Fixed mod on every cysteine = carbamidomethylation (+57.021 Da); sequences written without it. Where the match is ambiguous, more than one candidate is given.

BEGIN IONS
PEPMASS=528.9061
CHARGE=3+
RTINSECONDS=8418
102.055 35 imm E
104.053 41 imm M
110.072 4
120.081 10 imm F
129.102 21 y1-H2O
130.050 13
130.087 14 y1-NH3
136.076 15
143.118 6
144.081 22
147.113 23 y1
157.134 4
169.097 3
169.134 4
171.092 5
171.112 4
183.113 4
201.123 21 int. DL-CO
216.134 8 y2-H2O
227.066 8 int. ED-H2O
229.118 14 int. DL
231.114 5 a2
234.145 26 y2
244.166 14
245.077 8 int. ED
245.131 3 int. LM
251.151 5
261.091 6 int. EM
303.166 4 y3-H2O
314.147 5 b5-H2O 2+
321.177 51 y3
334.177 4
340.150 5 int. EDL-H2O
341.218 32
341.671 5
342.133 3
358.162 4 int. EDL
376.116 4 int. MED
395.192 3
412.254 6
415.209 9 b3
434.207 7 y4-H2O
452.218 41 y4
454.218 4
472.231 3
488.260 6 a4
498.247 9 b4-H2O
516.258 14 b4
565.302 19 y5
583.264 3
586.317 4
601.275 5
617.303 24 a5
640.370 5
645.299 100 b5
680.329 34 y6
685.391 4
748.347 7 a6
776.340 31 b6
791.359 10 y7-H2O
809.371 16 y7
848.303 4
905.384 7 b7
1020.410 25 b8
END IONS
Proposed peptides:
1. [-17.0265]-QFRTEMEDLMSSK | 0.99
Elemental formula: C66H105N17O24S2; Theoretical neutral mass: 1583.6960 Da; Mass error: +0.3 ppm; Matched intensity: 78%; Bonds covered: 10 of 12; Observed mass: 1583.696 Da; Stretches of unproven order: Q1-R3

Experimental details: The origin of the sample is Homo sapiens. Experimental condition: method: Q Exactive, LC-MS/MS. Enzyme used for proteolysis: trypsin. Fragmentation technique: HCD.